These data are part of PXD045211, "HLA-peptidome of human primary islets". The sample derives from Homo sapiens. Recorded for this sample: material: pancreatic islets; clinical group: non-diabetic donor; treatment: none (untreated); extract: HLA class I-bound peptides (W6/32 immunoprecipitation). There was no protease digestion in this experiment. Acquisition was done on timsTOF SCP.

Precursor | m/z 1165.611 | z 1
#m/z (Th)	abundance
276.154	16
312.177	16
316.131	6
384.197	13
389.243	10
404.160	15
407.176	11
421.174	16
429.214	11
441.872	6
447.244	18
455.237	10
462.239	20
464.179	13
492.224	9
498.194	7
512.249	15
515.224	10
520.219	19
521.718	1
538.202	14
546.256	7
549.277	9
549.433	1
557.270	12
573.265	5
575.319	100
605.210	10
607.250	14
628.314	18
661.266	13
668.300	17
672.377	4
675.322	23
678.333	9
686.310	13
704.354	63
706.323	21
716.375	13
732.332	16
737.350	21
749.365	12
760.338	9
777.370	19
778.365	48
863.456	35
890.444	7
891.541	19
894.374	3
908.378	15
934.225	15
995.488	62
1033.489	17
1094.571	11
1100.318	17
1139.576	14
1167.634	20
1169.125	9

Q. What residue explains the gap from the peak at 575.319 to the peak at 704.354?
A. Gap 129.035: glutamate (E), residue mass 129.043.

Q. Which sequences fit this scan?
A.
1) AVYQEWLEK, 0.99

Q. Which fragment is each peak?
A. y2 +EK at 276.154 | y3 +L at 389.243 | y4 +W at 575.319 | y5 +E at 704.354 | y7 +YQ at 995.488 | y8 +V at 1094.571 | b4 at 462.239 | b6 +EW at 777.370 | b7 +L at 890.444 | b5-H2O at 573.265 | b6-NH3 at 760.338 | a6 at 749.365 | int YQE at 421.174 | int EWL at 429.214 | int QEWL at 557.270 | int YQEW at 607.250

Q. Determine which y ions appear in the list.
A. y2, y3, y4, y5, y7 and y8.

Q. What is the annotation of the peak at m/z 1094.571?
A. The ion observed at m/z 1094.571 is y8. It represents the last 8 residues (VYQEWLEK), charge 1+.